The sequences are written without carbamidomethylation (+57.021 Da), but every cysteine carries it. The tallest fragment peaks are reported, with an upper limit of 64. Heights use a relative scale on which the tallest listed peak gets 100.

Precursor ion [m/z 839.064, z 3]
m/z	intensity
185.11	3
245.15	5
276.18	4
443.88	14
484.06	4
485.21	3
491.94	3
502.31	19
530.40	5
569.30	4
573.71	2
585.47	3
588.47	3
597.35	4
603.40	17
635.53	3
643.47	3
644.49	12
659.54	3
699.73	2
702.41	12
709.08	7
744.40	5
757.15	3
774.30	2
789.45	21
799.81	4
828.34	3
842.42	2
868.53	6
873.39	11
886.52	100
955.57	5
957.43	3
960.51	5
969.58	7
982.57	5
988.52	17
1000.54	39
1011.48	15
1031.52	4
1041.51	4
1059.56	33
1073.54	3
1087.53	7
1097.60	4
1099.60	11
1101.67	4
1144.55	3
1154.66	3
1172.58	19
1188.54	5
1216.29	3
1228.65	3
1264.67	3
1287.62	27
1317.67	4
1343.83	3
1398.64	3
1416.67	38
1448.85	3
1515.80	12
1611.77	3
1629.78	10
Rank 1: VTMQHFEDALDEVNPSVTPETR - very strong, 99%
Theoretical neutral mass: 2514.1697 Da; Intensity explained: 80%; Neutral mass: 2514.170 Da
Fragment assignments: 276.18 is y2, 443.88 is y8^2, 502.31 is y4, 530.40 is b9^2, 569.30 is a5, 597.35 is b5, 603.40 is y5, 644.49 is b11^2, 702.41 is y6, 709.08 is b12^2, 744.40 is b6, 789.45 is y7, 868.53 is y8-18, 873.39 is b7, 886.52 is y8, 982.57 is y9-18, 988.52 is b8, 1000.54 is y9, 1031.52 is a9, 1041.51 is b9-18, 1059.56 is b9, 1099.60 is y10, 1144.55 is a10, 1154.66 is b10-18, 1172.58 is b10, 1228.65 is y11, 1287.62 is b11, 1343.83 is y12, 1398.64 is b12-18, 1416.67 is b12, 1515.80 is b13, 1611.77 is b14-18, 1629.78 is b14

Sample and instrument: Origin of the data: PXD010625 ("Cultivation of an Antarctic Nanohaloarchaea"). Sample details: run type: fraction series; organism: Candidatus Nanohaloarchaeum antarcticus with Halorubrum lacusprofundi (enrichment co-culture); material: cells (whole cell protein extract); extract: SDS-PAGE gel slice, in-gel trypsin digest; fraction: gel slice 95-175 kDa. The enzyme used for digestion was trypsin. Analysis was carried out on Orbitrap Fusion Lumos. The fragment scans are low resolution (about ±0.5 m/z).